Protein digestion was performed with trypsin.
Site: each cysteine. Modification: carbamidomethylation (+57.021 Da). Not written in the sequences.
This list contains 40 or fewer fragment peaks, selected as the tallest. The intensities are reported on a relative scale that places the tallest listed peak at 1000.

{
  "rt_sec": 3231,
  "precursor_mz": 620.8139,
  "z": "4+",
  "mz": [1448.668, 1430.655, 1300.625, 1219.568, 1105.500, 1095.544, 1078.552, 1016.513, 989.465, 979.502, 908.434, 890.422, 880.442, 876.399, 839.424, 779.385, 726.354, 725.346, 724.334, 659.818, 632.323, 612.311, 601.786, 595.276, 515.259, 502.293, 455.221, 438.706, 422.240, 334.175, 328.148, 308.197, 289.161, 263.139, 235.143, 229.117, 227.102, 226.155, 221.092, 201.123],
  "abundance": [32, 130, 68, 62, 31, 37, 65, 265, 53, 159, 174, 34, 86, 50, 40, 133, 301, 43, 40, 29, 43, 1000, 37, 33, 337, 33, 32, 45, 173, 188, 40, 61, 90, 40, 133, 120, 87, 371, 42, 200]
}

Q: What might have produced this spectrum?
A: VEPEDHHFLLTEPPLNPPENR
Reliability: 0.99

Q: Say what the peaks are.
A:
ion	m/z
a2	201.123
internal-EP	227.102
b2	229.117
y2	289.161
internal-PPL	308.197
internal-TEP	328.148
internal-PPLN	422.240
b4	455.221
y4	515.259
y5-NH3	595.276
y5	612.311
y11++	632.323
b11++	659.818
b12++	724.334
y6	726.354
y7	839.424
y9-NH3	1016.513
b11-H2O	1300.625

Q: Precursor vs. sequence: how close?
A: Calculated m/z: 620.8106; error: +5.4 ppm.

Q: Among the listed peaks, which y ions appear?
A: y2, y4, y5, y6, y7 and y11.